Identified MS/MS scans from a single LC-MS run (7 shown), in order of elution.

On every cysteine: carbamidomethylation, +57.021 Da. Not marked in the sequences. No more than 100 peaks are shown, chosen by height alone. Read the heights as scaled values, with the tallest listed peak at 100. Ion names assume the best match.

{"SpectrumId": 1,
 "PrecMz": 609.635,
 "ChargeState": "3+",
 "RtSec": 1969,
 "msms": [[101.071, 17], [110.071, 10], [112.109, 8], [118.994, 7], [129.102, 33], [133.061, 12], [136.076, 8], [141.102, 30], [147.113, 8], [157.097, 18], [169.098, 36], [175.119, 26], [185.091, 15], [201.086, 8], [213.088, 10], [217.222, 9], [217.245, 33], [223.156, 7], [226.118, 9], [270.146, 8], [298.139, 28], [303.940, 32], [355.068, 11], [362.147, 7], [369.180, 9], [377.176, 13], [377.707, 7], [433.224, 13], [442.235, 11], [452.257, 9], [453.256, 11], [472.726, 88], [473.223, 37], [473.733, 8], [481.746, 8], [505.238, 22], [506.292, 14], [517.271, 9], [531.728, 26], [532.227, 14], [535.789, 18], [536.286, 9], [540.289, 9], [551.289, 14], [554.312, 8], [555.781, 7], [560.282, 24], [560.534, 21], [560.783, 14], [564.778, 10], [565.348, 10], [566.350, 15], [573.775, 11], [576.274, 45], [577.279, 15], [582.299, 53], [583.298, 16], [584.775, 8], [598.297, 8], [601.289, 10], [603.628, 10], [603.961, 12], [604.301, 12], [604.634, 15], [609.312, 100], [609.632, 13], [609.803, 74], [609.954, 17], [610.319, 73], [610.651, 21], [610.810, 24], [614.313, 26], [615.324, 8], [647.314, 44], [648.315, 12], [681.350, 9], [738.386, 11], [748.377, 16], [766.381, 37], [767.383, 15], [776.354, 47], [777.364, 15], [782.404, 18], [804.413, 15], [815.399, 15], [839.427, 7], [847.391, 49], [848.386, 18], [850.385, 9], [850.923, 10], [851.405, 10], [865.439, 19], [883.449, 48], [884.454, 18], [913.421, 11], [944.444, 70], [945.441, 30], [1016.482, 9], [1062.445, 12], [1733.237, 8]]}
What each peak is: 175.119: y1 +R | 377.176: y3 +SD | 505.238: y4 +Q | 576.274: y5 +A | 647.314: y6 +A | 776.354: y7 +E | 847.391: y8 +A | 944.444: y9 +P | 472.726: y9++ | 185.091: b2 +SP | 614.313: b6 | 782.404: b8 +PA | 883.449: b9 +T | 442.235: b9++ | 865.439: b9-H2O | 433.224: b9-H2O++ | 481.746: b10-H2O++ | 517.271: b11-H2O++ | 157.097: a2 | 603.628: precursor-H2O+++ | 603.961: precursor-NH3+++ | 609.632: precursor+++ | 141.102: internal PA-CO | 169.098: internal PA | 201.086: internal AE | 270.146: internal PAT | 298.139: internal AEP | 369.180: internal AEPA | 101.071: imm. Q | 577.279: y5 isotope | 604.301: precursor-NH3+++ isotope | 604.634: precursor-NH3+++ 2nd isotope | 648.315: y6 isotope | 777.364: y7 isotope | 884.454: b9 isotope | 945.441: y9 isotope
Leading candidate: SPTKAEPATPAEAAQSDR, almost certain, 99%
Modifications: none; Observed mass: 1825.883 Da

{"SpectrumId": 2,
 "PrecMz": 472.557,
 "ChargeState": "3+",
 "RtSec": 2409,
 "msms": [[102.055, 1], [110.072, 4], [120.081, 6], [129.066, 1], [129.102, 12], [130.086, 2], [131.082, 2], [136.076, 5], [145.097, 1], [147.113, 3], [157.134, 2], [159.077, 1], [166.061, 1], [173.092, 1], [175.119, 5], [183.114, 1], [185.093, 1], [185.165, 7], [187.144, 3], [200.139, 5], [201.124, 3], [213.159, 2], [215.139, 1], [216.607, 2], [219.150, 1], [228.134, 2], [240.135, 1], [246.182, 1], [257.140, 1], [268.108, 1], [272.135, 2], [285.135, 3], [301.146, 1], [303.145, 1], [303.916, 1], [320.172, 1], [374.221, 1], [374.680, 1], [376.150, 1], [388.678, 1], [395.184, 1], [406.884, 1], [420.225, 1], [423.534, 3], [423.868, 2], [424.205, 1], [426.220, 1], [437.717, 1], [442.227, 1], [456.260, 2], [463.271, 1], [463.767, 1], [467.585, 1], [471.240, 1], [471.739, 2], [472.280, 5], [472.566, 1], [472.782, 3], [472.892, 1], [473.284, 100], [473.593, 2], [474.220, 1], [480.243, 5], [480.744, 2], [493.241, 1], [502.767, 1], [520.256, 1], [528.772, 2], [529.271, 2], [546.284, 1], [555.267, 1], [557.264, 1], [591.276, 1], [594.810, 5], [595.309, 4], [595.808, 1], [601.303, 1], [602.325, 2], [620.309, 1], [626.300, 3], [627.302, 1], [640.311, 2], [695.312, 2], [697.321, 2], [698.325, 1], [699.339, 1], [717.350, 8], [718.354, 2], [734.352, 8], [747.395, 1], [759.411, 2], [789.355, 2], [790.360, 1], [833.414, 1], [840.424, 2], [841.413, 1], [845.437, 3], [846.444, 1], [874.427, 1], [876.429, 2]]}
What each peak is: 147.113: y1 +K | 493.241: y4 +MNT | 640.311: y5 +F | 874.427: y7 +PH | 437.717: y7++ | 423.534: y10+++ +HEQ | 285.135: b2 +FH | 388.678: b6++ | 129.102: y1-H2O | 130.086: y1-NH3 | 173.092: y3-NH3++ | 557.264: y9-H2O++ | 257.140: a2 | 102.055: imm. E | 110.072: imm. H | 120.081: imm. F | 423.868: y10+++ isotope | 424.205: y10+++ 2nd isotope
Leading candidate: FHEQPHFMNTK, almost certain, 99%
Modifications: none; Observed mass: 1414.649 Da

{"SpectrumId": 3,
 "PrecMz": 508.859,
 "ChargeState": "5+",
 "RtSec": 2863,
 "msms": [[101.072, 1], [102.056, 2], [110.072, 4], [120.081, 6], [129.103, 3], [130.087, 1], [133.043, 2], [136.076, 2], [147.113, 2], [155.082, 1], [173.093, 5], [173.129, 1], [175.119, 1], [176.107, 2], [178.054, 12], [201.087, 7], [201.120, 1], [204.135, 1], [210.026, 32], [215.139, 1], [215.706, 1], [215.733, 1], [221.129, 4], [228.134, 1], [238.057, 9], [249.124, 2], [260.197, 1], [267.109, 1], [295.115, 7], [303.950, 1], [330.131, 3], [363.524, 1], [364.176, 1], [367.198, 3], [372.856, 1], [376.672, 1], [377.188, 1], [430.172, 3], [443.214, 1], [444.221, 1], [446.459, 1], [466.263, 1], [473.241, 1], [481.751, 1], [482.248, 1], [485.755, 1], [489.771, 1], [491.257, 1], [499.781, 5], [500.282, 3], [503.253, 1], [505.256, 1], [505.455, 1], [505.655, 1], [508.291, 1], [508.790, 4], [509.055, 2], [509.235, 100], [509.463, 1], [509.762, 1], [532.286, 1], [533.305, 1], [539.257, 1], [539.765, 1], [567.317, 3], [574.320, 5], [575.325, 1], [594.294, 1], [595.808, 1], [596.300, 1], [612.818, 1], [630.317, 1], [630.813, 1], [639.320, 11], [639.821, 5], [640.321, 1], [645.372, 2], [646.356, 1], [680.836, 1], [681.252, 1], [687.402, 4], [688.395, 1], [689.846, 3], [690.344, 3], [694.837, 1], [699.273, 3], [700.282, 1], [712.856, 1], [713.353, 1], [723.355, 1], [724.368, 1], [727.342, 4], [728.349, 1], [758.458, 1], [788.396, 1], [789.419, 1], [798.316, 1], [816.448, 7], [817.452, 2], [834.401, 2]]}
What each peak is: 175.119: y1 +R | 532.286: y4 +TQQ | 645.372: y5 +L | 758.458: y6 +L | 612.818: y10++ | 712.856: y12++ +AE | 444.221: b7++ | 372.856: b9+++ +TQ | 594.294: b10++ +A | 723.355: b12++ +EE | 377.188: b3-H2O | 485.755: b8-H2O++ | 505.256: precursor-H2O^5 | 505.455: precursor-NH3^5 | 101.072: imm. Q | 102.056: imm. E | 110.072: imm. H | 505.655: precursor-NH3^5 isotope | 713.353: y12++ isotope
Leading candidate: HKENLQHTQAEEEAHLLTQQR, highly likely, 90%
Modifications: none; Observed mass: 2539.259 Da

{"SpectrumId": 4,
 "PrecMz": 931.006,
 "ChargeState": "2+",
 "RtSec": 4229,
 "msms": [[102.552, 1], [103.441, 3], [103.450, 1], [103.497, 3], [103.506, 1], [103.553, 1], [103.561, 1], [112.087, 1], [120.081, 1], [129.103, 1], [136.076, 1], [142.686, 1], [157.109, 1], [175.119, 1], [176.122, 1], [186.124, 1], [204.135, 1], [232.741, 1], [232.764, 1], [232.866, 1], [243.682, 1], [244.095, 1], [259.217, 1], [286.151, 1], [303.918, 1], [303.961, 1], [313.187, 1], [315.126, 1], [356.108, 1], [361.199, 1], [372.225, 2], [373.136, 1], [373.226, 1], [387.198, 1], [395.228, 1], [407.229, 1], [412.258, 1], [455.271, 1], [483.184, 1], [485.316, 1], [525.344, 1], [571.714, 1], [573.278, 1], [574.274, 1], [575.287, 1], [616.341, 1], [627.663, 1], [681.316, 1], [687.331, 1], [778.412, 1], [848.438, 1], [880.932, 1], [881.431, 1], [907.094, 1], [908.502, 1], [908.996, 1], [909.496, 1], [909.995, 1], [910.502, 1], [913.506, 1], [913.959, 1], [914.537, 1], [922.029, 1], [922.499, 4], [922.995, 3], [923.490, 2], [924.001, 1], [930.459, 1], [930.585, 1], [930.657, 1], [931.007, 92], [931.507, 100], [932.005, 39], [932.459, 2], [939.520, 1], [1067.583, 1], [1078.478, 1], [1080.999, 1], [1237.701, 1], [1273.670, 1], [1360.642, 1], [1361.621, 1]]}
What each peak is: 175.119: y1 +R | 455.271: b4 | 939.520: b9 | 1067.583: b10 +Q | 1237.701: b12 +GL | 157.109: y1-H2O | 286.151: y3-NH3 | 387.198: y4-NH3 | 922.499: precursor-NH3++ | 931.007: precursor++ | 112.087: imm. R-NH3 | 136.076: imm. Y | 176.122: y1 isotope | 922.995: precursor-NH3++ isotope | 923.490: precursor-NH3++ 2nd isotope | 931.507: precursor++ isotope | 932.005: precursor++ 2nd isotope
Leading candidate: RGLQATQLAQGLGYTGAR, highly likely, 90%
Modifications: none; Observed mass: 1859.997 Da

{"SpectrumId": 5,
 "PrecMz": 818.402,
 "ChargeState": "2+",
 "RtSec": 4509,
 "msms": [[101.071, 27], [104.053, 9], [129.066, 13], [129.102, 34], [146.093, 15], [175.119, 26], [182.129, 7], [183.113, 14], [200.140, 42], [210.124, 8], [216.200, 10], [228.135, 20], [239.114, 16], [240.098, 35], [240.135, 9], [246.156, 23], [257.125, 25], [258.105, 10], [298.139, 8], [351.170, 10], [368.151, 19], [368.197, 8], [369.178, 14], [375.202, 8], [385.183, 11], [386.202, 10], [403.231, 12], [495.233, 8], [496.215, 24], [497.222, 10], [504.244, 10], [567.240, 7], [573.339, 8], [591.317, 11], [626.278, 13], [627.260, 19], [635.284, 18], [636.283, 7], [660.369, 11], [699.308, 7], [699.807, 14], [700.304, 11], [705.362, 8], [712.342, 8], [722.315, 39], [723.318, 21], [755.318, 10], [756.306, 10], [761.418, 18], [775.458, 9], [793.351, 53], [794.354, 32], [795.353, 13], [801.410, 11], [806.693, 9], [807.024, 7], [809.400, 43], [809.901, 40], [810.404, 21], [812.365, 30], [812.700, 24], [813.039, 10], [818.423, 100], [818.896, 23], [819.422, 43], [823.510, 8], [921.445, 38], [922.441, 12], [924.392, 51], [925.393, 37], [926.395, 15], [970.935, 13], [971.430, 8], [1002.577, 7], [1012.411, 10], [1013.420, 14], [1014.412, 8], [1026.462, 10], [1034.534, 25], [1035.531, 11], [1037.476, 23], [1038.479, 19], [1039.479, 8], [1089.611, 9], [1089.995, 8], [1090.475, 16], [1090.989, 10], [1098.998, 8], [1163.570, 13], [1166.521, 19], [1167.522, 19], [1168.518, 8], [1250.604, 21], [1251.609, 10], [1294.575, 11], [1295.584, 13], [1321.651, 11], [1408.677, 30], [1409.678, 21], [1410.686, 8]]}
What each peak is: 175.119: y1 +R | 403.231: y3 +LD | 573.339: y5 +GI | 660.369: y6 +S | 761.418: y7 +T | 921.445: y8 +C | 1034.534: y9 +L | 1163.570: y10 +E | 1250.604: y11 +S | 1321.651: y12 +A | 1408.677: y13 +S | 228.135: b2 +QV | 386.202: b4 +SA | 210.124: b2-H2O | 298.139: b3-NH3 | 368.197: b4-H2O | 369.178: b4-NH3 | 101.071: a1 | 200.140: a2 | 809.400: precursor-H2O++ | 809.901: precursor-H2O++ isotope | 810.404: precursor-H2O++ 2nd isotope | 922.441: y8 isotope | 1035.531: y9 isotope | 1251.609: y11 isotope | 1409.678: y13 isotope | 1410.686: y13 2nd isotope
Leading candidate: QVSASELCTSGILDR, almost certain, 99%
Modifications: only the fixed ones; Observed mass: 1634.789 Da
Probably mixed in: QQQQMEQEKQELMASMEEAR (3+), giving 246.156: y2 | 257.125: b2 | 375.202: y3 | 385.183: b3 | 504.244: y4 | 635.284: y5 | 722.315: y6 | 793.351: y7 | 924.392: y8 | 1037.476: y9 | 1166.521: y10 | 1294.575: y11

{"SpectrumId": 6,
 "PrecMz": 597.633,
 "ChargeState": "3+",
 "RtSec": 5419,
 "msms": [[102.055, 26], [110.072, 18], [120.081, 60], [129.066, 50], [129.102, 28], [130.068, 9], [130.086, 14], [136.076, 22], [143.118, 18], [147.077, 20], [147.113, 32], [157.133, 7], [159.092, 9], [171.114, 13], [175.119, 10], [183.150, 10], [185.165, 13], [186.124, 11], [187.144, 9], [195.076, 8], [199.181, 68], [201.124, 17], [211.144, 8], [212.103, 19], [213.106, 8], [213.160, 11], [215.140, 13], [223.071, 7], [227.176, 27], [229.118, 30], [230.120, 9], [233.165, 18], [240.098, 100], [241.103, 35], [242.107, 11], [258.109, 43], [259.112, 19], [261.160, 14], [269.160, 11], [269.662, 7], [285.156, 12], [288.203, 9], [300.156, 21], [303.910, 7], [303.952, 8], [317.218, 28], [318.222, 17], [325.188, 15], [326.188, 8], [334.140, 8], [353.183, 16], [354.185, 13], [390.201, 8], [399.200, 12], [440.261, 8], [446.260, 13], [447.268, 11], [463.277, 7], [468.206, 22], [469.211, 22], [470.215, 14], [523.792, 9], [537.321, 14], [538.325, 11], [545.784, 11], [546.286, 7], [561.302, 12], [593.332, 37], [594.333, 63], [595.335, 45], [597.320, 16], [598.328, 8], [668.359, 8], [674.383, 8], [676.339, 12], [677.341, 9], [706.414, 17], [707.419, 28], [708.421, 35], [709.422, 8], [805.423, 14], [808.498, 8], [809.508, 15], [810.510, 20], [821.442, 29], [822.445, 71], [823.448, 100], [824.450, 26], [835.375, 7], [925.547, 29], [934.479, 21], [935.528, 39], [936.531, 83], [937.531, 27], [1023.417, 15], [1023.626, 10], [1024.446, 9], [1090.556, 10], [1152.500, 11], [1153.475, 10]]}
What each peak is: 147.113: y1 +K | 399.200: y3 +HD | 835.375: y6 +CYL | 1152.500: y9 +EGM | 227.176: b2 +II | 129.102: y1-H2O | 130.086: y1-NH3 | 199.181: a2 | 102.055: imm. E | 110.072: imm. H | 136.076: imm. Y
Leading candidate: IIVEAIEGMCYLHDK, highly likely, 90%
Modifications: only the fixed ones; Observed mass: 1789.877 Da
Probably mixed in: EQIDIFEGIK (2+), giving 258.109: b2 | 317.218: y3 | 446.260: y4 | 593.332: y5 | 706.414: y6 | 821.442: y7

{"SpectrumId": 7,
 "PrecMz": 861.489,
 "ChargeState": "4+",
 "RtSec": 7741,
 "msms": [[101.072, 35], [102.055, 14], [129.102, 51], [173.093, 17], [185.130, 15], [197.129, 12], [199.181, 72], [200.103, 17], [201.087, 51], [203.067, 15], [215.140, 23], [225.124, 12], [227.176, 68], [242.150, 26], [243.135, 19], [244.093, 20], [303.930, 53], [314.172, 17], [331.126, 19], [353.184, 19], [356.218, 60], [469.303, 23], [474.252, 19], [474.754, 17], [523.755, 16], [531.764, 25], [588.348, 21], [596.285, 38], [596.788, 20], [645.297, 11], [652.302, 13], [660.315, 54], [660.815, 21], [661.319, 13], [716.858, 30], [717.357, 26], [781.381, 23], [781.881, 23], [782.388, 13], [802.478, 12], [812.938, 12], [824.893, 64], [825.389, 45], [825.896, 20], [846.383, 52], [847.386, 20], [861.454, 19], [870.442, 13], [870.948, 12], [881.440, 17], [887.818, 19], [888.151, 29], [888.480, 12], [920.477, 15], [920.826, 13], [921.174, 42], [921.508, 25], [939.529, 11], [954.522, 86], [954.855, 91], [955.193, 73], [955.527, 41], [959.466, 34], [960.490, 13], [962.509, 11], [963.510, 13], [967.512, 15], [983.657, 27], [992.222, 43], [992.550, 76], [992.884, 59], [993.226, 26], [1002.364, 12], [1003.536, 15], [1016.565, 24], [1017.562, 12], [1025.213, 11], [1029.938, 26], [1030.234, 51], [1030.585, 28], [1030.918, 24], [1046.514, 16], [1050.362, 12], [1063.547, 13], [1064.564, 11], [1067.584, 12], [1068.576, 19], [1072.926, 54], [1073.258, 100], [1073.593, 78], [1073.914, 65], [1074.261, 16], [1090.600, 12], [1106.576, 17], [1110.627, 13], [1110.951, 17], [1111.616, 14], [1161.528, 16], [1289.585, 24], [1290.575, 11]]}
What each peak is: 588.348: y6 | 802.478: y8 +TL | 1016.565: y10 +DV | 812.938: y15++ | 870.442: y16++ +D | 887.818: y25+++ | 954.522: y27+++ +TV | 992.222: y28+++ +L | 1072.926: y30+++ +EL | 1110.627: y31+++ +L | 227.176: b2 +IL | 356.218: b3 +E | 469.303: b4 +L | 967.512: y18-H2O++ | 1003.536: y19-NH3++ | 199.181: a2 | 242.150: internal AVA | 102.055: imm. E | 870.948: y16++ isotope | 888.151: y25+++ isotope | 888.480: y25+++ 2nd isotope | 954.855: y27+++ isotope | 955.193: y27+++ 2nd isotope | 955.527: y27+++ 3rd isotope | 992.550: y28+++ isotope | 992.884: y28+++ 2nd isotope | 993.226: y28+++ 3rd isotope | 1017.562: y10 isotope | 1073.258: y30+++ isotope | 1073.593: y30+++ 2nd isotope
Leading candidate: ILELLTVTRPNAVALVDAFDFKDVTLGSVLGR, highly likely, 90%
Modifications: none; Observed mass: 3441.927 Da

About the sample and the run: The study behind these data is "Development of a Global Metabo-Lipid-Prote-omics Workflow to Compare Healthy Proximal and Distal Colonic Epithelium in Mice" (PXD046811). In terms of species, the sample is from Mus musculus. Experimental condition: genotype: wild type; health: healthy. The digest was prepared with trypsin. Instrument used: Q Exactive HF-X. Fragmentation used: HCD.